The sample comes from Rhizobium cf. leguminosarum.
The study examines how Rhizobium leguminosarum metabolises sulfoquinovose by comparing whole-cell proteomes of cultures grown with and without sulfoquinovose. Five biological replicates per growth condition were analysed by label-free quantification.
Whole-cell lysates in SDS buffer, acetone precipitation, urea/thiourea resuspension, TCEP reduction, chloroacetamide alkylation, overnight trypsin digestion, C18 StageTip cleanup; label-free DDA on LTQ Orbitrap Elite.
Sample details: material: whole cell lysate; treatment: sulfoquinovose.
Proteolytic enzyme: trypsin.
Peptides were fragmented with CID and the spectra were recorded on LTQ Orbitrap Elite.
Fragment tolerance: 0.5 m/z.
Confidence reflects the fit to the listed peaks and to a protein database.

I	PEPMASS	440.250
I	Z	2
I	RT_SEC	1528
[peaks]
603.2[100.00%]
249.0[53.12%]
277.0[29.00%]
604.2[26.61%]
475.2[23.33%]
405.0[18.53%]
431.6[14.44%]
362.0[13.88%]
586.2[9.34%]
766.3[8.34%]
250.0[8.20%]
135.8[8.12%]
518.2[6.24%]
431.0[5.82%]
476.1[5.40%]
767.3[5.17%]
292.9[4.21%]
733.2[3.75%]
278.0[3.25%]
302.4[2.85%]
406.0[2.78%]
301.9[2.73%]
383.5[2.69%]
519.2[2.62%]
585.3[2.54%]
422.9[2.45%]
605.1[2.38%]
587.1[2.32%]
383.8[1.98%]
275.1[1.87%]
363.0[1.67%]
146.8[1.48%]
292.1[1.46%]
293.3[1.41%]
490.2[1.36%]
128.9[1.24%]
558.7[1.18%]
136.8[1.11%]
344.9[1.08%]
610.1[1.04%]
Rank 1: LYQLSQK (0.99)
Explained intensity: 86%
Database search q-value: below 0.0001
Interpreted peaks:
135.8 imm. Y
249.0 a2
275.1 y2
277.0 b2
301.9 y5²⁺
362.0 y3
363.0 y3 isotope
383.5 y6²⁺
405.0 b3
406.0 b3 isotope
431.0 precursor-H2O²⁺
475.2 y4
476.1 y4 isotope
518.2 b4
519.2 b4 isotope
585.3 y5-H2O
586.2 y5-NH3
603.2 y5
604.2 y5 isotope
733.2 b6
766.3 y6
767.3 y6 isotope